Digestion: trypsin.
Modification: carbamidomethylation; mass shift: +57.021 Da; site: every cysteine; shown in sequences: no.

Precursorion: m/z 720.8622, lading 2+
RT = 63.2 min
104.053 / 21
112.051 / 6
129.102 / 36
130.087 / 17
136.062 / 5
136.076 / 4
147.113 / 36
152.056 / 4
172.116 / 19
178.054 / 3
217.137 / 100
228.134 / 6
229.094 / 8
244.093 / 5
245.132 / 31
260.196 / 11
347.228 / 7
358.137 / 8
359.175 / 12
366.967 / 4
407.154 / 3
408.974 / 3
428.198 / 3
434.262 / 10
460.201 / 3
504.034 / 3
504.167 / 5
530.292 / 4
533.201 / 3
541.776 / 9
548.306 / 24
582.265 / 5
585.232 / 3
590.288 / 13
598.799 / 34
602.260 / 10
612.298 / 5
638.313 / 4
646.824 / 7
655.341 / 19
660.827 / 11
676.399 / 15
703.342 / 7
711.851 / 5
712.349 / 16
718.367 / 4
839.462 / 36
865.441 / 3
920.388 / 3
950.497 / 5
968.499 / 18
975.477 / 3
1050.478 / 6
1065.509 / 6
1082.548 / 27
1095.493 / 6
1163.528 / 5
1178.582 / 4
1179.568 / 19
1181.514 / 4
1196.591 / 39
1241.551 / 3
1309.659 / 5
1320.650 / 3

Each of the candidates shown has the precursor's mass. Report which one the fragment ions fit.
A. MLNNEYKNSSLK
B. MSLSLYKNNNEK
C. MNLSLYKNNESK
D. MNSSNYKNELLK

The answer is A. Matches among the b and y ions: 17 for A, 3 for B, 6 for C and 5 for D.

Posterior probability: 0.99
Interpreted peaks:
104.053,immonium M
129.102,y1-18
130.087,y1-17
136.076,immonium Y
147.113,y1
217.137,a2
228.134,int(LN)
229.094,int(NN)
244.093,int(NE)
245.132,b2
260.196,y2
347.228,y3
358.137,int(NNE)
359.175,b3
407.154,int(NEY)
434.262,y4
530.292,y5-18
541.776,y9^2
548.306,y5
582.265,b10-18^2
585.232,b5-17
590.288,y10-17^2
598.799,y10^2
602.260,b5
646.824,y11-17^2
655.341,y11^2
676.399,y6
711.851,p-18^2
712.349,p-17^2
839.462,y7
950.497,y8-18
968.499,y8
1082.548,y9
1178.582,y10-18
1179.568,y10-17
1181.514,b10
1196.591,y10